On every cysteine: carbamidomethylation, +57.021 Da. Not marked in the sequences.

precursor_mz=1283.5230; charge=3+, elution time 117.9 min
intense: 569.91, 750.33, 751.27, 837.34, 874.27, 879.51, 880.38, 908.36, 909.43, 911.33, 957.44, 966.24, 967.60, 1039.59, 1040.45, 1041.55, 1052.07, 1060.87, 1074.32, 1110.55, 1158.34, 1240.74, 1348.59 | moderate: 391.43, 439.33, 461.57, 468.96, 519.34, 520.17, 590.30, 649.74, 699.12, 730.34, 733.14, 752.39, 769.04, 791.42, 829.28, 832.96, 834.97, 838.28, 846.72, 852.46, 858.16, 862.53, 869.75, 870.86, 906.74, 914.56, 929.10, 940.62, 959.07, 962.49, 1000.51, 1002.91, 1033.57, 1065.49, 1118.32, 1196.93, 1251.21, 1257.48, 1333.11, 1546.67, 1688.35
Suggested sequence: EETPPPVEPEEEEDTEDAGLDDWEAMASDEETEK [60%]
Neutral mass: 3847.547 Da
Peak annotations: y7 at 837.34, y8 at 908.36, y9 at 1039.59, y10 at 1110.55, b8 at 879.51, y6 or b7 at 750.33, y7 iso1 at 838.28, b8 iso1 at 880.38

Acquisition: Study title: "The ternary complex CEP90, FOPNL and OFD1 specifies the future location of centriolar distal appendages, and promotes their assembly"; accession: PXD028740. This sample is of Homo sapiens origin. Conditions of this sample: strain: HEK293 Flp-In T-REx; material: centrosome-nucleus complexes; extract: streptavidin pull-down (BioID). The protease here was trypsin. Note that the data were acquired on Orbitrap Fusion with CID fragmentation. Fragments were measured at unit resolution, so match them within 0.5 m/z.